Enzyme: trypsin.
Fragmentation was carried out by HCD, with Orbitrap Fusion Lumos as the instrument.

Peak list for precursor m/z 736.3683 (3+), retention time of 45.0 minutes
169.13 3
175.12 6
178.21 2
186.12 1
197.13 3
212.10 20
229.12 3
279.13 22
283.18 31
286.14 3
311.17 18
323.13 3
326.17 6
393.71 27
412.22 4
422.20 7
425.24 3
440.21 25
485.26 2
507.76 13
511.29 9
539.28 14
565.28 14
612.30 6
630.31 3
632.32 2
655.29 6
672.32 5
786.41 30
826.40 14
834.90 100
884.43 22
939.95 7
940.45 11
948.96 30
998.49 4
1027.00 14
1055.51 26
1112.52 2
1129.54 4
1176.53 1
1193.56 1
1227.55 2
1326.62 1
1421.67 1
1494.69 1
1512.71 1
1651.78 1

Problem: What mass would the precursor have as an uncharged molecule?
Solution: 2206.083 Da, i.e. (m/z − 1.00728) × 3.

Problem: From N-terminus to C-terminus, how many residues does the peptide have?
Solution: Length: 20 residues.

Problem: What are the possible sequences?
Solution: PGGVEVPVEVDDIDHFGNRR
How sure: 0.99

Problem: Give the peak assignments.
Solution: 834.90 (y14++), 283.18 (a4+), 786.41 (y6+), 948.96 (y16++), 393.71 (y6++), 1055.51 (y19++), 440.21 (b5+), 884.43 (y15++), 212.10 (b3+), 311.17 (b4+), 826.40 (y14-NH3++), 565.28 (y9++), 539.28 (b6+), 1027.00 (y18++), 507.76 (y8++), 940.45 (y16-NH3++), 511.29 (a6+), 422.20 (b5-H2O+), 939.95 (y16-H2O++), 175.12 (y1+), 655.29 (int PVEVDD), 326.17 (int EVP), 672.32 (y11++), 998.49 (y17++), 412.22 (a5+), 1129.54 (y9+), 169.13 (int VP-CO), 286.14 (int GVE), 229.12 (int VE), 425.24 (int VEVP), 197.13 (int VP), 485.26 (y4-NH3+), 632.32 (y5-NH3+), 1227.55 (y10-NH3+), 1112.52 (y9-NH3+), 1421.67 (b14+), 1651.78 (y14-NH3+), 1326.62 (y11-NH3+), 1193.56 (b12+)

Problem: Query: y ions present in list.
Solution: y1, y6, y8, y9, y11, y14, y15, y16, y17, y18 and y19.

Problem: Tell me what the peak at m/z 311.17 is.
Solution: The signal at m/z 311.17 corresponds to b4+, namely the first 4 residues (PGGV), charge 1+.

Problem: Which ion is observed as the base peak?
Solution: m/z 834.90: y14++, the last 14 residues (PVEVDDIDHFGNRR), charge 2+.

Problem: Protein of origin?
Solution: DNA-directed RNA polymerase subunit beta (rpoB, P60281), residues 349 to 368.